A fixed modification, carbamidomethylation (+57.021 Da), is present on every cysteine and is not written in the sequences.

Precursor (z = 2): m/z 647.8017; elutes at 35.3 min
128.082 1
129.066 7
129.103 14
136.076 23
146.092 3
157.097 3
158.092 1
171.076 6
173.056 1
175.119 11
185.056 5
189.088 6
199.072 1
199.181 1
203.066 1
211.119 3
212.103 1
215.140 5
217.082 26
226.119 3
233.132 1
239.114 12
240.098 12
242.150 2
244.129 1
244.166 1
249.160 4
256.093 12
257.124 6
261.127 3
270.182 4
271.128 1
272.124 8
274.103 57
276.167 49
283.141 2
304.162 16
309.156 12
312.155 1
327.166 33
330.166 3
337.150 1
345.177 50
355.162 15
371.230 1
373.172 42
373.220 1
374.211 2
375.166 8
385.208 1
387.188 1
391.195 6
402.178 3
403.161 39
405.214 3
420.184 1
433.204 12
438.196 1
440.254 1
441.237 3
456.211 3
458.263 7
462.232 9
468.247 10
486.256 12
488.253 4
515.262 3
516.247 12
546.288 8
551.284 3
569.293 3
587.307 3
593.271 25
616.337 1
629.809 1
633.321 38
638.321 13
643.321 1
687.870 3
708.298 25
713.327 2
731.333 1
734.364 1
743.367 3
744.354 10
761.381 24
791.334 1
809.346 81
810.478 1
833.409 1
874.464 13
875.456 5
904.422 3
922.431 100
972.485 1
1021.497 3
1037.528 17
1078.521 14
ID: TDGVITDMADTR
Certainty: almost certain
Molecular formula: C51H87N15O22S
Share of listed intensity explained: 60%
Backbone bonds with an ion: 10 of 11
Measured neutral mass: 1293.589 Da
Residues whose order the peaks leave open: T1-D2
Peak assignments: 922.431 [y8], 809.346 [y7], 274.103 [b3], 345.177 [a4], 276.167 [y2], 373.172 [b4], 217.082 [b2], 708.298 [y6], 593.271 [y5], 355.162 [b4-18], 1078.521 [y10], 129.103 [internal GV-28], 256.093 [b3-18], 486.256 [b5], 175.119 [y1], 468.247 [b5-18], 462.232 [y4], 272.124 [internal DGV], 458.263 [a5], 189.088 [a2], 391.195 [y3], 215.140 [internal IT], 270.182 [internal GVI], 330.166 [internal ITD], 157.097 [internal GV], 569.293 [b6-18], 1021.497 [y9], 587.307 [b6], 371.230 [internal GVIT], 158.092 [y1-17], 173.056 [internal DG], 791.334 [y7-18], 312.155 [internal ITD-18], 385.208 [internal DGVI], 199.072 [b2-18]

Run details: Species of origin: Homo sapiens. Fragmentation: HCD.